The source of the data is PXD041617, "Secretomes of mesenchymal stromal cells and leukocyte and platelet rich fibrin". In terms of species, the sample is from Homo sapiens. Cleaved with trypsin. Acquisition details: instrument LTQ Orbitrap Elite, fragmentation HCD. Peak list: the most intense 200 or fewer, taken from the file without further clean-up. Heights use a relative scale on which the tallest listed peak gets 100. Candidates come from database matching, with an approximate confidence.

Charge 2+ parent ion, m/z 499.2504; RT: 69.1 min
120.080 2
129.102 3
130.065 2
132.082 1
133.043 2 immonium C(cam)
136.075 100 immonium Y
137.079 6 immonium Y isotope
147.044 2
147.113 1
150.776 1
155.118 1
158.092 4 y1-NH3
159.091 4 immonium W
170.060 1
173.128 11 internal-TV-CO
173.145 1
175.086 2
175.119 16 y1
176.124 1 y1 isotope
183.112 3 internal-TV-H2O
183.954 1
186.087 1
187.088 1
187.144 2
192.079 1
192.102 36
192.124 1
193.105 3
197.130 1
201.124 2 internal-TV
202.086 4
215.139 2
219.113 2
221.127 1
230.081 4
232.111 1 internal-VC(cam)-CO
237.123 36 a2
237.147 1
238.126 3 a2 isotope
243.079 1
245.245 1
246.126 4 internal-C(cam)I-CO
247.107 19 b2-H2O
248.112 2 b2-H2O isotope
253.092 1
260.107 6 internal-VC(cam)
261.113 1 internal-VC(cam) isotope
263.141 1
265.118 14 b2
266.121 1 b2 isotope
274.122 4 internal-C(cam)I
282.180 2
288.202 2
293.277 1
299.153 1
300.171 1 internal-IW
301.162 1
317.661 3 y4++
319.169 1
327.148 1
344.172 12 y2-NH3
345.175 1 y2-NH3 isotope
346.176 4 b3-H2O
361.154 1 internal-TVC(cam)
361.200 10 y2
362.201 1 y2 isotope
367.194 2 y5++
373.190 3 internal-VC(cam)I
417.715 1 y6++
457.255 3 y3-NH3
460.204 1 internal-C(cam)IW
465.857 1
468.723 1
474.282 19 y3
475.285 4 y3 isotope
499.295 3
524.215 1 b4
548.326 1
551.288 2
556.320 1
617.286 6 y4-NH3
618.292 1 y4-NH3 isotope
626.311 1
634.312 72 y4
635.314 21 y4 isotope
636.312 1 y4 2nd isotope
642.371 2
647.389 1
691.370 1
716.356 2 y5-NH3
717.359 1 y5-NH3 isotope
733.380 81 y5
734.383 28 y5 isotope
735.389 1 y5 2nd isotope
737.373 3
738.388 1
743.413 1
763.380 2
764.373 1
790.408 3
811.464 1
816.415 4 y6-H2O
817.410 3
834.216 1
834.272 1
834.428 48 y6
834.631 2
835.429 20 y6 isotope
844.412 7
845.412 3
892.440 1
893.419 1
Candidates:
1. YTVC(cam)IWR, 0.99
Formula: C46H68N12O11S
Mass error: +1.1 ppm
Share of listed intensity explained: 82%
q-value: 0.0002
Precursor neutral mass: 996.486 Da
Peptide ends: one end was not made by the enzyme